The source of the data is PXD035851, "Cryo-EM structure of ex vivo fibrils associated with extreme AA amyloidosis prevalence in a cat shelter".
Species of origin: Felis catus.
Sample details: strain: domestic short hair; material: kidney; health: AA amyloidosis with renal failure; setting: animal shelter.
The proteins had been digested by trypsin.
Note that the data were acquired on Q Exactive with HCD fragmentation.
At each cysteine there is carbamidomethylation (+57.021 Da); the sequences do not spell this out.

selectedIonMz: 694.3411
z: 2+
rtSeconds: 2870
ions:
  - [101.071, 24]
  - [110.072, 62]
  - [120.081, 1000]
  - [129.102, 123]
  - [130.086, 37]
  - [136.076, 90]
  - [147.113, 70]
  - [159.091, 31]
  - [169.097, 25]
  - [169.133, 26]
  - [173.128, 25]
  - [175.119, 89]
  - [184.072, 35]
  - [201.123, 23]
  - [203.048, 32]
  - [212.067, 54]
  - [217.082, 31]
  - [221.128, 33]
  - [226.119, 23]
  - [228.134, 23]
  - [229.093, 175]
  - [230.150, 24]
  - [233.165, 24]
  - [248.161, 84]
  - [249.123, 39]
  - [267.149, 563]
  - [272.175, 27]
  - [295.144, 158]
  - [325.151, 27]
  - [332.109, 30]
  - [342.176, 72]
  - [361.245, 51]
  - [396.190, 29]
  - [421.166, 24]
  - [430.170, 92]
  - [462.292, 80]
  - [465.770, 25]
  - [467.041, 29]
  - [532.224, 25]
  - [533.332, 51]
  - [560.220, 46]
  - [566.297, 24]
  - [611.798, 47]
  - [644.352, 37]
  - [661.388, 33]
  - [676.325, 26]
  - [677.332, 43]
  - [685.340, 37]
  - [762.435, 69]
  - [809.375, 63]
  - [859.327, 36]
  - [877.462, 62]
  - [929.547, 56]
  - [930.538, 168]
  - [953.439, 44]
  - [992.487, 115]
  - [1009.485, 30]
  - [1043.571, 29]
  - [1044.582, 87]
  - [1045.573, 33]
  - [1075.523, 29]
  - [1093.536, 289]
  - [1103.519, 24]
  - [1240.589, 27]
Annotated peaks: y1 +K at 147.113, y2 +T at 248.161, y3 +L at 361.245, y4 +T at 462.292, y5 +A at 533.332, y6 +Q at 661.388, y7 +T at 762.435, y8 +D at 877.462, y9 +D at 992.487, y10 +T at 1093.536, b2 +FF at 295.144, b3 +T at 396.190, y1-H2O at 129.102, y1-NH3 at 130.086, y2-H2O at 230.150, y10-H2O at 1075.523, y11-H2O++ at 611.798, a2 at 267.149, prec-H2O++ at 685.340, internal-TD at 217.082, internal-FT-CO at 221.128, internal-FT at 249.123, internal-TDD at 332.109, imm(Q) at 101.071, imm(F) at 120.081
Peptide matches:
1. FFTDDTQATLTK (prob. 99%)
Matched intensity: 63%
Bond coverage: 10 of 11
Protein: E3 UFM1-protein ligase 1 (UFL1, A0ABI7WWD3)
Measured neutral mass: 1386.668 Da
Order taken from the database: none